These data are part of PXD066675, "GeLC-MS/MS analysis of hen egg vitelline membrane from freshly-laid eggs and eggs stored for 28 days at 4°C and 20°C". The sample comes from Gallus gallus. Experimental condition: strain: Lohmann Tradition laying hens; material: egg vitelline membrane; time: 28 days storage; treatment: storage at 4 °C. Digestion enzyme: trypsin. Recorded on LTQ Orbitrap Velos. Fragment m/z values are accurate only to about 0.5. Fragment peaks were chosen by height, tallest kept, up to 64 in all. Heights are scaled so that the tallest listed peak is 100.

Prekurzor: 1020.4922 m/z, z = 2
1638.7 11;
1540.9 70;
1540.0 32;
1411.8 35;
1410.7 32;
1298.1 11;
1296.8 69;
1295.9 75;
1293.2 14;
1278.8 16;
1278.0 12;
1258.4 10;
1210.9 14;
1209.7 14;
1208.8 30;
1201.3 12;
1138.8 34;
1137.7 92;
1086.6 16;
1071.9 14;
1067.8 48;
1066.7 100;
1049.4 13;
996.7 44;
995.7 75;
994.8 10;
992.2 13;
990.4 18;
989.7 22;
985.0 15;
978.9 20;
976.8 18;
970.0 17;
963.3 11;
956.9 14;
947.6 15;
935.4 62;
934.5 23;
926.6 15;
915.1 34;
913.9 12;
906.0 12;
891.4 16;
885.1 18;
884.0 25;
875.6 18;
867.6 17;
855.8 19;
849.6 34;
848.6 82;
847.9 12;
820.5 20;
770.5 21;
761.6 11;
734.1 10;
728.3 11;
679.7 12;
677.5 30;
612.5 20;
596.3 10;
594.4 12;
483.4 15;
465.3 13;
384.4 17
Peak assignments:
677.5	y(5)+
848.6	y(7)+ +GN
995.7	y(8)+ +F
1066.7	y(9)+ +A
1137.7	y(10)+ +A
1208.8	y(11)+ +A
1295.9	y(12)+ +S
1410.7	y(13)+ +D
1540.0	y(14)+ +E
770.5	y(14)++
1638.7	y(15)+ +V
855.8	y(16)++ +A
934.5	y(18)++ +TG
970.0	y(19)++ +A
1278.8	y(12)-NH3+
384.4	b(5)-H2O+
483.4	b(6)-H2O+
612.5	b(7)-H2O+
849.6	y(7)+ M+1
996.7	y(8)+ M+1
1067.8	y(9)+ M+1
1138.8	y(10)+ M+1
1209.7	y(11)+ M+1
1296.8	y(12)+ M+1
1411.8	y(13)+ M+1
Candidate sequences:
- TATGAVEDSAAAFGNSWKTR (prob. 0.99)
Mods: none | Formula: C87H134N26O31 | Monoisotopic mass: 2038.9708 Da | Bond coverage: 13 of 19 | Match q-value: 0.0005 | Measured neutral mass: 2038.970 Da | Order not fixed by the main ion series: T3-G4, G14-N15, S16-R20